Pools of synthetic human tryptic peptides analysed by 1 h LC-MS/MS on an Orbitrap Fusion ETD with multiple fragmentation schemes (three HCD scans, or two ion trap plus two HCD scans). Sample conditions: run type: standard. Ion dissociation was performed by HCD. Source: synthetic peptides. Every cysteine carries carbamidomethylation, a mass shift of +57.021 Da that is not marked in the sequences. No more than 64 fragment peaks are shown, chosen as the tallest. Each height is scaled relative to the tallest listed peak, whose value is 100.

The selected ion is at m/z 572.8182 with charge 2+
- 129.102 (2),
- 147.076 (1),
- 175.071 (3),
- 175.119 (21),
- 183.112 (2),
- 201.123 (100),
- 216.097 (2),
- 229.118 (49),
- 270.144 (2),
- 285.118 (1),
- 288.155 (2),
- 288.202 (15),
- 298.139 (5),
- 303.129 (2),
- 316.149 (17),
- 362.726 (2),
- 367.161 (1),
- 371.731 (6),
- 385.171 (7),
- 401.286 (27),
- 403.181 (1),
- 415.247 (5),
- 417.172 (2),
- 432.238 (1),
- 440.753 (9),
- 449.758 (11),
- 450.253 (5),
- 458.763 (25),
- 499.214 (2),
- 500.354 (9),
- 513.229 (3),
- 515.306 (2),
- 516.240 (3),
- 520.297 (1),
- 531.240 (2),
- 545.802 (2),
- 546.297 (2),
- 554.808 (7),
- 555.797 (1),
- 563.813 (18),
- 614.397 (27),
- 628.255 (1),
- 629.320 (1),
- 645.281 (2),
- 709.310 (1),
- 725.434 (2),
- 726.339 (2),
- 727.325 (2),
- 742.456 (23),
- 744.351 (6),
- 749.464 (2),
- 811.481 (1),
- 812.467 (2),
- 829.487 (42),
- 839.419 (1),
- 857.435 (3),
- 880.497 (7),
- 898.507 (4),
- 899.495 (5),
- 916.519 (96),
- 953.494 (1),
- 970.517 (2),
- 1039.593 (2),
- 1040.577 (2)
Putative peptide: DLSSQNVLIR
Match probability: 0.99
Other candidates: none
Modifications: none
Precursor error: -2.6 ppm
Neutral mass: 1143.622 Da
Order not shown by the fragments: none
Fragment matches:
147.076  internal-SS-CO
175.071  internal-SS
175.119  y1
201.123  a2
216.097  internal-SQ
229.118  b2
285.118  internal-SSQ-H2O
288.155  a3
288.202  y2
298.139  b3-H2O
303.129  internal-SSQ
316.149  b3
371.731  y6(2+)
385.171  b4-H2O
401.286  y3
403.181  b4
415.247  y7(2+)
417.172  internal-SSQN
449.758  y8-H2O(2+)
450.253  y8-NH3(2+)
458.763  y8(2+)
500.354  y4
513.229  b5-H2O
515.306  y9(2+)
531.240  b5
563.813  p-H2O(2+)
614.397  y5
628.255  b6-NH3
645.281  b6
725.434  y6-NH3
726.339  b7-H2O
727.325  b7-NH3
742.456  y6
744.351  b7
811.481  y7-H2O
812.467  y7-NH3
829.487  y7
839.419  b8-H2O
857.435  b8
898.507  y8-H2O
899.495  y8-NH3
916.519  y8
953.494  b9-NH3
970.517  b9